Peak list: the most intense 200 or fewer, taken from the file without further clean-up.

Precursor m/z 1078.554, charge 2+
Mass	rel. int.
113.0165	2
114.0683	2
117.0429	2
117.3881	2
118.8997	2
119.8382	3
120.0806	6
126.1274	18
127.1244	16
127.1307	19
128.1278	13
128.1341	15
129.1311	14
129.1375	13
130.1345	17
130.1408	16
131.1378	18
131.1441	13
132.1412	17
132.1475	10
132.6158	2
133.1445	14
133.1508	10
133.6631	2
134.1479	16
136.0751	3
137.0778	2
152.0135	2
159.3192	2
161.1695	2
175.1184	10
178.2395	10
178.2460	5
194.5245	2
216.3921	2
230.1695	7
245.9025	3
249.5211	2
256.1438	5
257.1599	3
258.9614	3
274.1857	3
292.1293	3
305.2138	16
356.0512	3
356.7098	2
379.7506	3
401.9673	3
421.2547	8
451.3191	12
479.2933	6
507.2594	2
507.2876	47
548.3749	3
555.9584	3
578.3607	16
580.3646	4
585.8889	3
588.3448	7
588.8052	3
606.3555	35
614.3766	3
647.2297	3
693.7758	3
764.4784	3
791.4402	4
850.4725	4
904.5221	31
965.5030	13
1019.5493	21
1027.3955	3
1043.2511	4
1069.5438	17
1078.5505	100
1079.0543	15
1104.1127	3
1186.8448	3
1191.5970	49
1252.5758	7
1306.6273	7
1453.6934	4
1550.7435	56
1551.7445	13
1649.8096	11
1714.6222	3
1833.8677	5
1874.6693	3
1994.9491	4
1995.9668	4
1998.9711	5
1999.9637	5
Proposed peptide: (+304.21)-W(+15.99)VPFDGDDIQLEFVR (0.90)
Monoisotopic mass: 2155.0911 Da
Share of listed intensity explained: 82%
Cleavages seen: 11 of 14
Measured neutral mass: 2155.093 Da
Residues whose order the peaks leave open: G6-D7, Q10-E12
Peak identities: immonium F 120.08, reporter ion 126.13, reporter ion 127.12, reporter ion 127.13, reporter ion 128.13, reporter ion 128.13, reporter ion 129.13, reporter ion 129.14, reporter ion 130.13, reporter ion 130.14, reporter ion 131.14, reporter ion 131.14, reporter ion 132.14, reporter ion 132.15, reporter ion 133.14, reporter ion 133.15, reporter ion 134.15, y1 175.12, y2-17 257.16, y2 274.19, cleaved tag 305.21, y3 421.25, a1 479.29, b1 507.29, a2 578.36, b2-18 588.34, b2 606.36, internal PFDGDD 647.23, y6 791.44, b4 850.47, y7 904.52, b5 965.50, y8 1019.55, p-18^2+ 1069.54, p^2+ 1078.55, p^2+ iso1 1079.05, y10 1191.60, b8 1252.58, y11 1306.63, y12 1453.69, y13 1550.74, y13 iso1 1551.74, y14 1649.81

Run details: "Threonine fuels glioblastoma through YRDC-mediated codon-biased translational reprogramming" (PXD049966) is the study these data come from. Biological source: Homo sapiens. Experimental condition: strain: GSC456; material: glioblastoma stem cells; health: glioblastoma; fraction: 04. Digestion: trypsin. The mass spectrometer used was Orbitrap Fusion Lumos, with HCD as the fragmentation method.